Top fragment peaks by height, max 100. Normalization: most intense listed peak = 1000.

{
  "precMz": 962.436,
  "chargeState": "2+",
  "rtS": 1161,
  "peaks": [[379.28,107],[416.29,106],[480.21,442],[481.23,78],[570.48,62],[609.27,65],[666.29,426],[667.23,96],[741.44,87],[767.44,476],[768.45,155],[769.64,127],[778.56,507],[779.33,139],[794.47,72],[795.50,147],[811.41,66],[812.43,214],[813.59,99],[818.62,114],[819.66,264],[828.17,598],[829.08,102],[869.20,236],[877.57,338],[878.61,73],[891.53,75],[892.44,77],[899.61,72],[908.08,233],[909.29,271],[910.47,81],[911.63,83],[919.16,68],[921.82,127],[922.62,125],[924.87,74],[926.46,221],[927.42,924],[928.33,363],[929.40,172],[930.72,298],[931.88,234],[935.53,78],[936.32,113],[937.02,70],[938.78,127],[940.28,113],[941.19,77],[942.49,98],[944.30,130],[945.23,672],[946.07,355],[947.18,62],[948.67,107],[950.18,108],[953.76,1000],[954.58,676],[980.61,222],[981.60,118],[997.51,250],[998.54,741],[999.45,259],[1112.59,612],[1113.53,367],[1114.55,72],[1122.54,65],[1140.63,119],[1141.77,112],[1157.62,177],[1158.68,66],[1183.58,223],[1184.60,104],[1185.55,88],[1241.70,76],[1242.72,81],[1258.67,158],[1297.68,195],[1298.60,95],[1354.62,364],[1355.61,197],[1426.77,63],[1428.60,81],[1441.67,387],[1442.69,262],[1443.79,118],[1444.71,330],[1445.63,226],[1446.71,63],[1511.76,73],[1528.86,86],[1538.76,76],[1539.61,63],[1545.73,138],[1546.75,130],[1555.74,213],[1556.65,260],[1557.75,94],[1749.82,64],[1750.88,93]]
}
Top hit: AVVVNSGNANAC(cam)TGETGM(ox)R (near certain, 99%)
Share of listed intensity explained: 63%
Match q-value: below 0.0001
Protein: Arginine biosynthesis bifunctional protein ArgJ (argJ, A0ABT5UMS9)
Species: Eubacterium limosum
Measured neutral mass: 1922.857 Da
Fragment assignments:
ion	m/z
y3	379.28
y4	480.21
y6	666.29
y7	767.44
y8	927.42
y9	998.54
y10	1112.59
y11	1183.58
y13	1354.62
y14	1441.67
y15	1555.74
y15++	778.56
y16++	828.17
y17++	877.57
b6	570.48
b8	741.44
b9	812.43
b10	926.46
b11	997.51
b12	1157.62
b13	1258.67
b15	1444.71
b16	1545.73
b18	1749.82
y15-NH3	1538.76
b9-H2O	794.47
b9-NH3	795.50
b11-NH3	980.61
b12-NH3	1140.63
b13-NH3	1241.70
b15-H2O	1426.77
b16-NH3	1528.86
y12 or b14-H2O	1297.68
parent-H2O++	953.76
y4 isotope	481.23
y6 isotope	667.23
y7 isotope	768.45
b9 isotope	813.59
y8 isotope	928.33
b11-NH3 isotope	981.60
y9 isotope	999.45
y10 isotope	1113.53
b12 isotope	1158.68
y11 isotope	1184.60
y13 isotope	1355.61
y14 isotope	1442.69
b15 isotope	1445.63
y15-NH3 isotope	1539.61
b16 isotope	1546.75

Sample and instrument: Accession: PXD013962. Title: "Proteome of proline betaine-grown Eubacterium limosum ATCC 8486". Species: Eubacterium limosum. Sample details: strain: ATCC 8486; material: cells; medium: defined medium with 50 mM proline betaine; treatment: growth substrate proline betaine. Digest: trypsin. These spectra were measured on Orbitrap Fusion. The fragment scans are low resolution (about ±0.5 m/z).